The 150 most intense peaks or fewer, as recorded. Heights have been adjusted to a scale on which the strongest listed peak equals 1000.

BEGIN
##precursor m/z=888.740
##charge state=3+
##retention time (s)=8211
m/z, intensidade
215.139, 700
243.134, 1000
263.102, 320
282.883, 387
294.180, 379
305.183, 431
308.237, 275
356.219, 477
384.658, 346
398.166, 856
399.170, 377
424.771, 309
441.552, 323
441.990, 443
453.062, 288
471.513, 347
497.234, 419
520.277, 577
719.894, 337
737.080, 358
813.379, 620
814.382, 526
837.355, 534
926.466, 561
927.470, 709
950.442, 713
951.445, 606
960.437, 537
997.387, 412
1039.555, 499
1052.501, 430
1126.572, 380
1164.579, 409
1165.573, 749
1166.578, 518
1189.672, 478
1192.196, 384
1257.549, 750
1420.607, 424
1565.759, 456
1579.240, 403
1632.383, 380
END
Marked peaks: y3+ at 305.183, y7+ at 813.379, y8+ at 926.466, y9+ at 1039.555, y9++ at 520.277, y10+ at 1126.572, y19++ at 1052.501, b9+ at 960.437, y7+ isotope at 814.382
Candidates, best first:
  AVDFQEAQAYADDNSLLFMETSAK, strong
Modified residues: none
Matched intensity: 22%
Bonds covered: 7 of 23
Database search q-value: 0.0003
Protein: small monomeric GTPase (RAB5C, A0A671XSQ8)
Position in protein: 143-166
Precursor neutral mass: 2663.198 Da

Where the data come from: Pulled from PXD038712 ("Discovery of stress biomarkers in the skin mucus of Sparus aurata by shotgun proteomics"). This sample is of Sparus aurata origin. Sample conditions: material: skin mucus; treatment: hypoxia. Proteins were digested with trypsin. For these measurements the instrument was Q Exactive.